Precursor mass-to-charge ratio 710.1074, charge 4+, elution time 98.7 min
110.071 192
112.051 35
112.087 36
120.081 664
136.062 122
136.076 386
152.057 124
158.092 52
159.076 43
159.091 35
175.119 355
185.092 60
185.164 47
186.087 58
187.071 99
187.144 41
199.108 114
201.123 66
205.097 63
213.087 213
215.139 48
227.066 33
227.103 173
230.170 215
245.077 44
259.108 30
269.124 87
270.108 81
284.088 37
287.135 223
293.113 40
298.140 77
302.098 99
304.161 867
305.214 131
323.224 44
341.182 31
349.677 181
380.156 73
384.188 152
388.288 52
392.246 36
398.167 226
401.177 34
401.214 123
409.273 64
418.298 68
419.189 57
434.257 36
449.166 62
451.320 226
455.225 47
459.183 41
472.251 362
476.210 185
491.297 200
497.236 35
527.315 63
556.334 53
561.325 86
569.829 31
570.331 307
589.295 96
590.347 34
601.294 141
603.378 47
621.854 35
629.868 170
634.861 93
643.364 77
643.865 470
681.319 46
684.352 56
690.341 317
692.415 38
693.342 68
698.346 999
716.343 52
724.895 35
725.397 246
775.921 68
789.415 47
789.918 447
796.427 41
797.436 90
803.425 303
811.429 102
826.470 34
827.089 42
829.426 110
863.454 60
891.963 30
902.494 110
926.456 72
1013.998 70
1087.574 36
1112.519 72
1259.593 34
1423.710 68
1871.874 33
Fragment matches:
175.119,y1
304.161,y2
401.214,y3
472.251,y4
601.294,y5
698.346,y6
349.677,y6 2+
811.429,y7
926.456,y8
1112.519,y10
1259.593,y11
491.297,b3 2+
570.331,b5 2+
643.865,b6 2+
725.397,b7 2+
789.918,b8 2+
863.454,b9 2+
891.963,b10 2+
1013.998,b12 2+
158.092,y1-NH3
287.135,y2-NH3
384.188,y3-NH3
455.225,y4-NH3
681.319,y6-NH3
561.325,b5-H2O 2+
634.861,b6-H2O 2+
159.076,int(GT)
187.071,int(GE)
199.108,int(PE-CO)
205.097,int(FG)
227.066,int(ED-H2O)
227.103,int(PE)
245.077,int(ED)
284.088,int(EDG-H2O)
293.113,int(YE)
298.140,int(PEA)
302.098,int(EDG)
449.166,int(FGED)
112.087,imm R-NH3
120.081,imm F
136.076,imm Y
305.214,tag ion
First choice: [TMTpro]-K[TMTpro]EDGTFYEFGEDIPEAPER
ID confidence: 99%
Chemical formula: C115[13C]14H191N25[15N]4O42
Monoisotopic mass: 2836.4052 Da
Precursor error: -1.7 ppm
Share of listed intensity explained: 62%
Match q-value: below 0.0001

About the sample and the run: Organism: Homo sapiens. Digestion was done with trypsin. Acquired on Orbitrap Exploris 480 with HCD.